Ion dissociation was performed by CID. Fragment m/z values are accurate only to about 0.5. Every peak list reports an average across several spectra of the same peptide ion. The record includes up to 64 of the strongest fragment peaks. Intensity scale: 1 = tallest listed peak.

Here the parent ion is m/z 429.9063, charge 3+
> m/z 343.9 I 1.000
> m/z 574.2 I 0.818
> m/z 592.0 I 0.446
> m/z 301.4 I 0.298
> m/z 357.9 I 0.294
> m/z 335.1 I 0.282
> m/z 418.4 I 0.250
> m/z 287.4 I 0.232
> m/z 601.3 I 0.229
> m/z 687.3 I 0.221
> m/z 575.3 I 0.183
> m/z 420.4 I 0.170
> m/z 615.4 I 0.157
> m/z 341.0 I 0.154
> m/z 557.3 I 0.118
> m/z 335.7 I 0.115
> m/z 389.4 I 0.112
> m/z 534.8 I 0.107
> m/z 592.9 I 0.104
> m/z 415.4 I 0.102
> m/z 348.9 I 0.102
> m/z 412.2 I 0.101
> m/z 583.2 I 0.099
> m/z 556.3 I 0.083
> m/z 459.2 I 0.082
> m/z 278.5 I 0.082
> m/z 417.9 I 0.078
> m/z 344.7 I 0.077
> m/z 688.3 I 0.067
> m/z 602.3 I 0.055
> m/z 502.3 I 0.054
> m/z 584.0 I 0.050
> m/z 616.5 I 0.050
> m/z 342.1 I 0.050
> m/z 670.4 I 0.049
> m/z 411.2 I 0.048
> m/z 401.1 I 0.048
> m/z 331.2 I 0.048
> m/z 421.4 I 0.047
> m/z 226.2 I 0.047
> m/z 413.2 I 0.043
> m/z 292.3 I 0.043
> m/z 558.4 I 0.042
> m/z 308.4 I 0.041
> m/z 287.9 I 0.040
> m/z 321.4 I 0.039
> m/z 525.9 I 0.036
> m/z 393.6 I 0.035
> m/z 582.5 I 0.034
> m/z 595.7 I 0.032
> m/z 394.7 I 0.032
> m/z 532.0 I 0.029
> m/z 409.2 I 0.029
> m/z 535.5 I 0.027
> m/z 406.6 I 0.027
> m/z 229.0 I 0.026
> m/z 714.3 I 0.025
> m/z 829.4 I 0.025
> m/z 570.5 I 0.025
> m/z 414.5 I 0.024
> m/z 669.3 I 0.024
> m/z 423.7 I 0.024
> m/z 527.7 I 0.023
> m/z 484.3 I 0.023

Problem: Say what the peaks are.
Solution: y_4 502.3; y_5 601.3; y_5++ 301.4; y_6++ 357.9; y_7 829.4; y_7++ 415.4; b_4 459.2; b_5 574.2; b_6 687.3; b_6++ 343.9; y_4-H2O 484.3; y_6-H2O++ 348.9; b_6-H2O 669.3; b_6-H2O++ 335.1; b_5 iso1 575.3; y_5 iso1 602.3; b_6 iso1 688.3

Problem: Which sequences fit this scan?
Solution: LTEDDLVLLEK (very high)

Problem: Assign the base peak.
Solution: m/z 343.9 is labelled b_6++, which refers to the first 6 residues (LTEDDL), charge 2+.